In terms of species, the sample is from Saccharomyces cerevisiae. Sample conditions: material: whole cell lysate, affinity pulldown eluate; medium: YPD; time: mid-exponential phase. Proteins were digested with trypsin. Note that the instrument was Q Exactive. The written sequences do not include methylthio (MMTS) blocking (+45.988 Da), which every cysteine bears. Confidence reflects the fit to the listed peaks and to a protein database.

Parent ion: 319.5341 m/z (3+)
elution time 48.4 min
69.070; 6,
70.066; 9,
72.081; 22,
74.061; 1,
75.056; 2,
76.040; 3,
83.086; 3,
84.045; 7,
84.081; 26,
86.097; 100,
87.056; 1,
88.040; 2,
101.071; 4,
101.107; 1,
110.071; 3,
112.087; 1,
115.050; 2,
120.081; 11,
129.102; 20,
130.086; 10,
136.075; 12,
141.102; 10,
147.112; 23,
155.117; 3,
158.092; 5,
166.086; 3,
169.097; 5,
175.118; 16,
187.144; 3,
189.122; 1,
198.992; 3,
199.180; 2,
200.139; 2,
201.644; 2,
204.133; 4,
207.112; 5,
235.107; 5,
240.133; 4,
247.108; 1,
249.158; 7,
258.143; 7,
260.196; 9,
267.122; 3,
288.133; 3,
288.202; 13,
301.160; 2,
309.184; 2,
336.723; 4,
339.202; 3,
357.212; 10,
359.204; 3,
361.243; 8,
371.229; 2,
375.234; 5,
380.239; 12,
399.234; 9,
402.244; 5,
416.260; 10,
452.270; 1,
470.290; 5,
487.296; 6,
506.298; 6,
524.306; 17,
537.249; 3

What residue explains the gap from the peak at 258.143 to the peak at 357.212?
Gap 99.069: valine (V), residue mass 99.068.

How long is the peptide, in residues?
8 residues.

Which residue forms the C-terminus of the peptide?
Residue: arginine (R).

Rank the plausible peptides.
- KEVLAQIR (0.99)

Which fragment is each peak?
immonium V (72.081), immonium E-H2O (84.045), immonium K-NH3 (84.081), immonium L/I (86.097), immonium Q (101.071), a1 (101.107), immonium R-NH3 (112.087), y1-NH3 (158.092), y1 (175.118), b2-H2O (240.133), b2 (258.143), y2 (288.202), b3-H2O (339.202), b3 (357.212), y3-NH3 (399.234), y3 (416.260), b4 (470.290), y4 (487.296), b5-NH3 (524.306)

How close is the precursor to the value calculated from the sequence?
That is an error of -1.0 ppm, since the calculated m/z is 319.5344.

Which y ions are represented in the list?
y1, y2, y3 and y4.

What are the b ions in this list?
b2, b3 and b4.

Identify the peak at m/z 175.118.
m/z 175.118: y1, the last residue (R), charge 1+.